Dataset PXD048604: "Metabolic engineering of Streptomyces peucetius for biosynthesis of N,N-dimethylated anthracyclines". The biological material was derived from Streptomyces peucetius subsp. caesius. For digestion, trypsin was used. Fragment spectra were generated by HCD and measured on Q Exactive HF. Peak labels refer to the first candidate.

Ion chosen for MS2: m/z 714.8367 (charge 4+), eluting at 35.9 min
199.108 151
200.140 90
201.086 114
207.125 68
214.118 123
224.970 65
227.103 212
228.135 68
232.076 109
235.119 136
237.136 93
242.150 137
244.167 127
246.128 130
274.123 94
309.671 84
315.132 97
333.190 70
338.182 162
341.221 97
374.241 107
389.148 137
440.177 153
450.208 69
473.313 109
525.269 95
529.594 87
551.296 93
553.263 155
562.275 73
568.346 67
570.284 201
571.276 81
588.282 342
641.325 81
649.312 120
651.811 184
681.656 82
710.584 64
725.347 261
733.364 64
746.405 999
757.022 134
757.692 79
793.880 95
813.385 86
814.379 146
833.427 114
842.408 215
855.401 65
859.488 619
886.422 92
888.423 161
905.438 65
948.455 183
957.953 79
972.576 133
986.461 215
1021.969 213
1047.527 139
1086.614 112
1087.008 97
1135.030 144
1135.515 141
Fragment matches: [(333.190, "y3"), (309.671, "y5^2"), (733.364, "y6"), (651.811, "y11^2"), (725.347, "y12^2"), (793.880, "y13^2"), (529.594, "y13^3"), (842.408, "y14^2"), (957.953, "y17^2"), (986.461, "y18^2"), (1021.969, "y19^2"), (681.656, "y19^3"), (1135.030, "y21^2"), (757.022, "y21^3"), (200.140, "b2"), (237.136, "b4^2"), (588.282, "b5"), (814.379, "b7"), (813.385, "b16^2"), (710.584, "p-NH3^4"), (315.132, "internal EAGG"), (389.148, "internal C(+57.02)LN(+0.98)")]
Putative IDs:
- KAC(+57.02)LN(+0.98)PEAGGSSPHFASWQPDRETGR (95%)
Mods: carbamidomethylation on C3 and deamidation on N5 | Formula: C121H182N38O41S | Calculated monoisotopic mass: 2855.3045 Da | Matched intensity: 33% | Backbone bonds with an ion: 14 of 25 | Neutral mass: 2855.318 Da | Stretches of unproven order: K1-A2, C3-L4, P6-E7, G10-S12, S17-P20, R22-E23, T24-R26